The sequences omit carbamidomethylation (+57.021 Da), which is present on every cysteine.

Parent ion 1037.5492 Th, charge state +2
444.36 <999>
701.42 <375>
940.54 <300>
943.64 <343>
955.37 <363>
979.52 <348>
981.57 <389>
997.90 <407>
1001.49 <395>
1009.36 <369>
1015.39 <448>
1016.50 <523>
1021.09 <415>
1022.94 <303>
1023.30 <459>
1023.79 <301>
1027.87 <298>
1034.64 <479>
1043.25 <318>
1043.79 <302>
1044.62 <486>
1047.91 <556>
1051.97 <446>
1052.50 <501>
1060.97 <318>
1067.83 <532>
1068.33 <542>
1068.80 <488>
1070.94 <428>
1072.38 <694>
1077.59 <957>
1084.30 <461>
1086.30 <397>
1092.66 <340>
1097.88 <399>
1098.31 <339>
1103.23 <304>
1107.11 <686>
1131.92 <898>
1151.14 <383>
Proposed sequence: IPVSCDNLFDVISGLPSIK [0.60]
Fragment ions: y(4) = 444.36; y(7) = 701.42

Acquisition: The sample material stems from Nitrosopumilus maritimus SCM1. The sample: strain: SCM1; material: whole cells; medium: trace metal clean medium with 1 mM ammonia. Cleaved with trypsin. Spectra from Orbitrap Fusion. Fragment tolerance: 0.5 m/z.